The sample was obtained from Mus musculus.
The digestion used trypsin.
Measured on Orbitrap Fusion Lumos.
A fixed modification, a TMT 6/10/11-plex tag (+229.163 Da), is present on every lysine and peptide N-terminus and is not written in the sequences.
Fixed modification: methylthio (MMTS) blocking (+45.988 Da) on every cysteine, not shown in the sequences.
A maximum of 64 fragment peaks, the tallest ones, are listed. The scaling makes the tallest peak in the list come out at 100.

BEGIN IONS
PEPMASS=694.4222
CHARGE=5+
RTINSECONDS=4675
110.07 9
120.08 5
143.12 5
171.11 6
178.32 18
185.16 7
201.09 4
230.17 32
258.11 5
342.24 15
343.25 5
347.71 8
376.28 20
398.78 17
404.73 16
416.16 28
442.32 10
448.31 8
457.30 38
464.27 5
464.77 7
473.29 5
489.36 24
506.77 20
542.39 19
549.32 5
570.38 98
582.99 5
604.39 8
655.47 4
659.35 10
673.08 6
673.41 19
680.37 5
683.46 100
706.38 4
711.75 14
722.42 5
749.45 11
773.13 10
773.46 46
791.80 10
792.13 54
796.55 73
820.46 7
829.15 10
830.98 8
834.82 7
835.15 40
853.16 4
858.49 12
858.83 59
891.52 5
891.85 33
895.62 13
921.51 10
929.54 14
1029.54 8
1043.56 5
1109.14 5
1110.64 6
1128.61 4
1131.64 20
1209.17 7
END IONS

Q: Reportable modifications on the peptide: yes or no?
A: No, there is none to report.

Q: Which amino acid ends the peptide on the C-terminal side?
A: Lysine, K.

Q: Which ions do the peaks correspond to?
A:
| m/z | ion |
|---|---|
| 376.28 | y1 |
| 489.36 | y2 |
| 604.39 | y3 |
| 820.46 | y5 |
| 921.51 | y6 |
| 1131.64 | y8 |
| 773.46 | y10++ |
| 673.08 | y12+++ |
| 791.80 | y16+++ |
| 834.82 | y17+++ |
| 858.49 | y18+++ |
| 891.52 | y19+++ |
| 343.25 | b1 |
| 457.30 | b2 |
| 570.38 | b3 |
| 683.46 | b4 |
| 796.55 | b5 |
| 895.62 | b6 |
| 542.39 | a3 |
| 655.47 | a4 |
| 143.12 | internal VA-CO |
| 171.11 | internal VA |
| 201.09 | internal AE |
| 258.11 | internal AEG |
| 473.29 | internal DK |
| 230.17 | intact tag |

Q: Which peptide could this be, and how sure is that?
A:
* LNIIIVAEGAIDKNGKPITSEDIK (confidence 99%)

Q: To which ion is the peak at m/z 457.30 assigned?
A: The peak at m/z 457.30 is b2: the first 2 residues (LN), charge 1+.

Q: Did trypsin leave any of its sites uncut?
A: The peptide has 1, after K13.